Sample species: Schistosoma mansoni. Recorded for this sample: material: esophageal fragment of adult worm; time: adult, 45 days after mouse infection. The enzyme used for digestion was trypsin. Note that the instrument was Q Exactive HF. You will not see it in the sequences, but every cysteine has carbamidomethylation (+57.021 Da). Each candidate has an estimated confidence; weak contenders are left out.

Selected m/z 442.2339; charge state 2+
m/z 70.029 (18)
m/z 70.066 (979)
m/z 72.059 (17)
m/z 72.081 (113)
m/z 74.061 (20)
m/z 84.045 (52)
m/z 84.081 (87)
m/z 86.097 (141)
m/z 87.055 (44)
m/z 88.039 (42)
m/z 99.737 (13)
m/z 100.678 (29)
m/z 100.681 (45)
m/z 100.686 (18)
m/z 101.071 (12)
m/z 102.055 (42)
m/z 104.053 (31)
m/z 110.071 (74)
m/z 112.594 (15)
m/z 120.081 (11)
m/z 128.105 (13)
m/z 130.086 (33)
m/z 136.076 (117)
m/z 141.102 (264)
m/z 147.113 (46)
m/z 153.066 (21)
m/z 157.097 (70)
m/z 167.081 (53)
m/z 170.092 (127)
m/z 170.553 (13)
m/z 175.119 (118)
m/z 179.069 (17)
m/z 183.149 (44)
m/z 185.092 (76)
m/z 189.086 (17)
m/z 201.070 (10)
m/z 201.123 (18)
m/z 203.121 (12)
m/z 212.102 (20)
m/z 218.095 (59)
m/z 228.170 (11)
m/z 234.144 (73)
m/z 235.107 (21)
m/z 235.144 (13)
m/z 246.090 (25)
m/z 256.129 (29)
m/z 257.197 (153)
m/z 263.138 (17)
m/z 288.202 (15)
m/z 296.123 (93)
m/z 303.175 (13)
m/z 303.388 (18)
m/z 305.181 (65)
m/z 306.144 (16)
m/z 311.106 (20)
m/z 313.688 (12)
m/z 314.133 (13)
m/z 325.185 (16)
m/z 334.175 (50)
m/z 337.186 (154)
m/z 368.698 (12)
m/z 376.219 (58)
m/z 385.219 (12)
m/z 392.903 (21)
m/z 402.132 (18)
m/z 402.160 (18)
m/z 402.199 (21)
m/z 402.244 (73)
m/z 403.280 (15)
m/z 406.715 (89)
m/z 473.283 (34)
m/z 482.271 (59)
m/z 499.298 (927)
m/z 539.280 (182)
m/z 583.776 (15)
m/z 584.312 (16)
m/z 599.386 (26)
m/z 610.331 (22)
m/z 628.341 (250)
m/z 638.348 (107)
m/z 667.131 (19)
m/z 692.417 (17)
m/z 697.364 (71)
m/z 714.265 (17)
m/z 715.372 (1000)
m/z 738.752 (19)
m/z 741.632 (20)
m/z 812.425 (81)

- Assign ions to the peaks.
  70.066 Imm-P, 84.045 Imm-E-H2O, 86.097 Imm-L/I, 87.055 Imm-N, 102.055 Imm-E, 141.102 a2, 157.097 int PS-CO, 167.081 int PS-H2O, 175.119 y1, 185.092 int PS, 212.102 int PN, 256.129 b3, 288.202 y2, 296.123 int PSE-H2O, 314.133 int PSE, 325.185 int PNL, 385.219 y3-NH3, 402.244 y3, 406.715 y7(2+), 482.271 y4-NH3, 499.298 y4, 610.331 y5-H2O, 628.341 y5, 697.364 y6-H2O, 715.372 y6, 812.425 y7

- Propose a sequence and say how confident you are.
  APSEPNLR, confident
Probable second peptide in the scan: NMVYAASK (2+), giving 147.113 y1, 234.144 y2, 246.090 b2, 305.181 y3, 376.219 y4, 539.280 y5, 638.348 y6